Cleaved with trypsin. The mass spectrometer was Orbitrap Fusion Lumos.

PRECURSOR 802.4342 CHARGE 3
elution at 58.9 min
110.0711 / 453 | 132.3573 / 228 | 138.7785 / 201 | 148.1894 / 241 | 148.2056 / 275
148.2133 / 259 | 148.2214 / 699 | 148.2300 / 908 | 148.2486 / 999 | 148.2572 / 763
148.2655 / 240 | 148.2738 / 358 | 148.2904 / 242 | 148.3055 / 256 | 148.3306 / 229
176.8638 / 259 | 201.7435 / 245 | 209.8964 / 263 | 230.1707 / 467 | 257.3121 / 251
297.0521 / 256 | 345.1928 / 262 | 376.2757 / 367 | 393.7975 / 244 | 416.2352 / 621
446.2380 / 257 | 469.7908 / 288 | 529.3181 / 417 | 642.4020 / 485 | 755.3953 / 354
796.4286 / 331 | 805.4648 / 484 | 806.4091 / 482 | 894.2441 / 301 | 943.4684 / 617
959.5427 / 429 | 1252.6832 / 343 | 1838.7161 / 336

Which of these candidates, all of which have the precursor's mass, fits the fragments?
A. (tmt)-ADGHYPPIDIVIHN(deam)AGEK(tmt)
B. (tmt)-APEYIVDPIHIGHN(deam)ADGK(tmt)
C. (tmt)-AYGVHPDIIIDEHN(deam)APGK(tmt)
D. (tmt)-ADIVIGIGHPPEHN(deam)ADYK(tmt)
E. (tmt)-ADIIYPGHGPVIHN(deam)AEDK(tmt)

Option E. Totals of matched b and y ions: 2 for A, 1 for B, 1 for C, 3 for D and 9 for E.

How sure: probable
Identified fragments: 110.07 [Imm-H], 230.17 [intact tag], 376.28 [y1], 416.24 [b2], 529.32 [b3], 642.40 [b4], 796.43 [parent-H2O+++], 805.46 [b5], 806.41 [y5], 943.47 [y6], 959.54 [b7], 1252.68 [y9]